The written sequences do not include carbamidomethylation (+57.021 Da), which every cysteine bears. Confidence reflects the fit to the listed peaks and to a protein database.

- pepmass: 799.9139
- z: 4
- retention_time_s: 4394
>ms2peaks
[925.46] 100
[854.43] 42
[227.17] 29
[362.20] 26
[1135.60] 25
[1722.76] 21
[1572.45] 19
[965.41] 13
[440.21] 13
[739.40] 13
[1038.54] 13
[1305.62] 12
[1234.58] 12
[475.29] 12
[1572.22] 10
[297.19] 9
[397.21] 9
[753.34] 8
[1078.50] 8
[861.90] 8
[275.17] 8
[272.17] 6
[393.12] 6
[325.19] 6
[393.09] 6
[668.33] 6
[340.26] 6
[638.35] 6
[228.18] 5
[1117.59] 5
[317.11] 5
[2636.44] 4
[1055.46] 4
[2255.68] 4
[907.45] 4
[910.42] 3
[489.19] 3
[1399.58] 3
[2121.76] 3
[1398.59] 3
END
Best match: LLLPGGIDLDCHIGVATSNDPIADTYLSAGK
Match confidence: probable
Alternatives: nothing close
Theoretical neutral mass: 3195.6122 Da | Share of listed intensity explained: 58% | Cleavages seen: 10 of 30 | Neutral mass: 3195.626 Da
Fragment ions: 925.46 -> y9, 854.43 -> y8, 362.20 -> y4, 1135.60 -> y11, 440.21 -> int. NDPI, 739.40 -> y7, 1038.54 -> y10, 475.29 -> y5, 397.21 -> int. DPIA, 275.17 -> y3, 325.19 -> int. LPGG, 340.26 -> b3, 638.35 -> y6, 1117.59 -> y11-H2O, 317.11 -> int. SND, 907.45 -> y9-H2O

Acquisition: Taxonomy: Schistosoma mansoni. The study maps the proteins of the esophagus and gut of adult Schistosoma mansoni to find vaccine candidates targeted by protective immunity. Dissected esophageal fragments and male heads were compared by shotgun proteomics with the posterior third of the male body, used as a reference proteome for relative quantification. Experimental condition: material: esophageal fragment; time: adult, 45 days after mouse infection. The peptides come from proteins digested with trypsin.